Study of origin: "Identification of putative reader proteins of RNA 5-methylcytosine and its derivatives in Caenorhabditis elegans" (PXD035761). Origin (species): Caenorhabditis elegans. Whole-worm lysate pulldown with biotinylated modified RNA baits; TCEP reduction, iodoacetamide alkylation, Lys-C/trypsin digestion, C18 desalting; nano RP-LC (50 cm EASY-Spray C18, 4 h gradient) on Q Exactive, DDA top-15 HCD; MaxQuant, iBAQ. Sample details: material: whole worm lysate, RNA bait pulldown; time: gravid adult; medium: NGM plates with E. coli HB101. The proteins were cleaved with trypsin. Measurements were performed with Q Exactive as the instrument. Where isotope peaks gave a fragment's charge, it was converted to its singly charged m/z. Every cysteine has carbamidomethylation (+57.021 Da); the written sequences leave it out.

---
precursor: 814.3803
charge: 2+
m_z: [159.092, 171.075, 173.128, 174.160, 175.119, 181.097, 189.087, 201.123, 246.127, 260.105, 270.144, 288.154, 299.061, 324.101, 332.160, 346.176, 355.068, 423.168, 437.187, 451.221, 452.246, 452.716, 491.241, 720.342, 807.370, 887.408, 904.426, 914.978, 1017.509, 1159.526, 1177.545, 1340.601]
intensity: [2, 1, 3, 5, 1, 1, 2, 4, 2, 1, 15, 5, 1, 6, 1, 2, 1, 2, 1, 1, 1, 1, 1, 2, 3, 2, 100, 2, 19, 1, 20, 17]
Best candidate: TSVYCLPSSNSWAR
P(correct): 0.99
Other contenders: none in contention
Elemental formula: C70H106N20O23S
Calculated mass: 1626.7460 Da
Mass error: +0.0 ppm
Matched intensity: 88%
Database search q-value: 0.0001
Organism: Caenorhabditis elegans
Precursor neutral mass: 1626.746 Da
Fragment assignments:
y1	175.119
y6	720.342
y7	807.370
y8	904.426
y8²⁺	452.716
y9	1017.509
y10	1177.545
y11	1340.601
b2	189.087
b3	288.154
b4	451.221
y10-H2O	1159.526
b2-H2O	171.075
b3-H2O	270.144
internal YC	324.101
internal VYC	423.168
internal YCL	437.187
immonium W	159.092